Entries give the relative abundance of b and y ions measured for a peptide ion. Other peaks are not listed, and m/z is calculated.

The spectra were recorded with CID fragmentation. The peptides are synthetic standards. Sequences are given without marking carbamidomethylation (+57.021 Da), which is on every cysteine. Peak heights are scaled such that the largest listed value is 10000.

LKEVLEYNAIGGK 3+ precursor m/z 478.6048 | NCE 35
mass: 147.113 I: 200 assignment: y1; mass: 186.118 I: 200 assignment: b3++; mass: 187.624 I: 200 assignment: y4++; mass: 204.134 I: 600 assignment: y2; mass: 223.142 I: 100 assignment: y5++; mass: 242.186 I: 1100 assignment: b2; mass: 261.156 I: 7598 assignment: y3; mass: 280.164 I: 1000 assignment: y6++;
mass: 292.194 I: 1600 assignment: b5++; mass: 356.716 I: 6802 assignment: b6++; mass: 361.695 I: 8901 assignment: y7++; mass: 371.229 I: 300 assignment: b3; mass: 374.240 I: 8799 assignment: y4; mass: 426.217 I: 2900 assignment: y8++; mass: 438.247 I: 4299 assignment: b7++; mass: 445.277 I: 7402 assignment: y5;
mass: 470.297 I: 3101 assignment: b4; mass: 495.269 I: 2600 assignment: b8++; mass: 530.787 I: 5200 assignment: b9++; mass: 532.293 I: 500 assignment: y10++; mass: 559.320 I: 10000 assignment: y6; mass: 583.381 I: 4700 assignment: b5; mass: 587.329 I: 2800 assignment: b10++; mass: 596.814 I: 1100 assignment: y11++;
mass: 615.840 I: 300 assignment: b11++; mass: 644.351 I: 300 assignment: b12++; mass: 660.862 I: 1500 assignment: y12++; mass: 712.424 I: 6001 assignment: b6; mass: 722.383 I: 9302 assignment: y7; mass: 851.426 I: 2100 assignment: y8; mass: 875.487 I: 1200 assignment: b7; mass: 989.530 I: 300 assignment: b8;
mass: 1060.567 I: 700 assignment: b9

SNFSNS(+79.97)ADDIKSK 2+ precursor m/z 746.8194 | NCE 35
mass: 234.145 I: 2600 assignment: y2; mass: 349.151 I: 3201 assignment: b3; mass: 353.193 I: 100 assignment: y6++; mass: 362.240 I: 5000 assignment: y3; mass: 388.711 I: 700 assignment: y7++; mass: 436.183 I: 1801 assignment: b4; mass: 472.210 I: 900 assignment: y8++; mass: 475.324 I: 9502 assignment: y4;
mass: 529.232 I: 1400 assignment: y9++; mass: 550.226 I: 6401 assignment: b5; mass: 572.748 I: 1200 assignment: y10++; mass: 590.351 I: 7598 assignment: y5; mass: 630.251 I: 1500 assignment: b11++; mass: 646.282 I: 10000 assignment: y11++; mass: 673.767 I: 2400 assignment: b12++; mass: 703.303 I: 2000 assignment: y12++;
mass: 705.378 I: 9302 assignment: y6; mass: 717.224 I: 1100 assignment: b6; mass: 776.415 I: 3799 assignment: y7; mass: 788.261 I: 900 assignment: b7; mass: 903.288 I: 5298 assignment: b8; mass: 943.413 I: 2000 assignment: y8; mass: 1018.315 I: 3899 assignment: b9; mass: 1057.456 I: 1200 assignment: y9;
mass: 1131.399 I: 3401 assignment: b10; mass: 1144.488 I: 2700 assignment: y10; mass: 1259.494 I: 1100 assignment: b11; mass: 1291.557 I: 1000 assignment: y11; mass: 1346.526 I: 2000 assignment: b12

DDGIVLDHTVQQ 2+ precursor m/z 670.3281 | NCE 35
mass: 231.061 I: 200 assignment: b2; mass: 275.135 I: 2000 assignment: y2; mass: 288.083 I: 1000 assignment: b3; mass: 374.203 I: 300 assignment: y3; mass: 401.167 I: 2200 assignment: b4; mass: 470.248 I: 300 assignment: y8++; mass: 475.251 I: 300 assignment: y4; mass: 483.730 I: 300 assignment: b9++;
mass: 500.235 I: 1500 assignment: b5; mass: 526.790 I: 300 assignment: y9++; mass: 533.264 I: 300 assignment: b10++; mass: 555.301 I: 3401 assignment: y10++; mass: 597.293 I: 2400 assignment: b11++; mass: 612.310 I: 1300 assignment: y5; mass: 613.319 I: 2400 assignment: b6; mass: 727.337 I: 1500 assignment: y6;
mass: 728.346 I: 800 assignment: b7; mass: 840.421 I: 3601 assignment: y7; mass: 865.405 I: 600 assignment: b8; mass: 939.489 I: 4900 assignment: y8; mass: 966.453 I: 500 assignment: b9; mass: 1065.521 I: 10000 assignment: b10; mass: 1193.580 I: 7900 assignment: b11; mass: 1224.622 I: 200 assignment: y11

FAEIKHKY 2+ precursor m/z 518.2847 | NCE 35
mass: 182.081 I: 400 assignment: y1; mass: 219.113 I: 1300 assignment: b2; mass: 310.176 I: 1600 assignment: y2; mass: 344.711 I: 100 assignment: y5++; mass: 348.155 I: 1300 assignment: b3; mass: 409.232 I: 900 assignment: y6++; mass: 427.748 I: 10000 assignment: b7++; mass: 444.751 I: 1400 assignment: y7++;
mass: 447.235 I: 1801 assignment: y3; mass: 461.239 I: 1000 assignment: b4; mass: 575.330 I: 800 assignment: y4; mass: 589.334 I: 300 assignment: b5; mass: 688.414 I: 1200 assignment: y5; mass: 726.393 I: 300 assignment: b6; mass: 817.457 I: 1000 assignment: y6; mass: 854.488 I: 400 assignment: b7;
mass: 888.494 I: 200 assignment: y7

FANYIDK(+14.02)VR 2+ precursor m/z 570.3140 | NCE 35
mass: 175.119 I: 600 assignment: y1; mass: 219.113 I: 600 assignment: b2; mass: 274.187 I: 400 assignment: y2; mass: 322.708 I: 200 assignment: y5++; mass: 333.156 I: 1600 assignment: b3; mass: 404.240 I: 1200 assignment: y6++; mass: 416.298 I: 10000 assignment: y3; mass: 433.724 I: 100 assignment: b7++;
mass: 461.261 I: 4700 assignment: y7++; mass: 496.219 I: 3999 assignment: b4; mass: 531.325 I: 2600 assignment: y4; mass: 609.303 I: 700 assignment: b5; mass: 644.409 I: 2900 assignment: y5; mass: 724.330 I: 2300 assignment: b6; mass: 807.472 I: 2000 assignment: y6; mass: 866.441 I: 200 assignment: b7;
mass: 921.515 I: 2000 assignment: y7; mass: 965.509 I: 1500 assignment: b8; mass: 992.552 I: 200 assignment: y8